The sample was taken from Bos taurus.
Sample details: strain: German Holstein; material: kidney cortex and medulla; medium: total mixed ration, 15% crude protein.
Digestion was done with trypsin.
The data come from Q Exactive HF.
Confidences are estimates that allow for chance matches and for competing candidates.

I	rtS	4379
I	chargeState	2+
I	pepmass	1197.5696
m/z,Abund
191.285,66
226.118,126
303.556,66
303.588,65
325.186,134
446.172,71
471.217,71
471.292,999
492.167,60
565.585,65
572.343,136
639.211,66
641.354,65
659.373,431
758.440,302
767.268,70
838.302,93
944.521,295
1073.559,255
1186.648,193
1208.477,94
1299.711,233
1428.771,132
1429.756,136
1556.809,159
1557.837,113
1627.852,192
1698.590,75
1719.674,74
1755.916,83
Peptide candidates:
* AGM[Oxidation]SM[Oxidation]EQAQELLEWVSTPQVK - 0.99
Theoretical neutral mass: 2393.1243 Da | Cleavages seen: 12 of 20 | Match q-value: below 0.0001 | Protein match: Glutathione S-transferase kappa (GSTK1, A0AAA9TW47) | Observed mass: 2393.125 Da | Order not fixed by the main ion series: A1-E6, P18-K21
Marked peaks: 226.118 is internal-PQ, 325.186 is internal-PQV, 446.172 is b5-CH4SO, 471.292 is y4, 492.167 is b5-H2O, 572.343 is y5, 639.211 is b6, 641.354 is y6-H2O, 659.373 is y6, 758.440 is y7, 767.268 is b7, 838.302 is b8, 944.521 is y8, 1073.559 is y9, 1186.648 is y10, 1208.477 is b11, 1299.711 is y11, 1428.771 is y12, 1556.809 is y13, 1627.852 is y14, 1755.916 is y15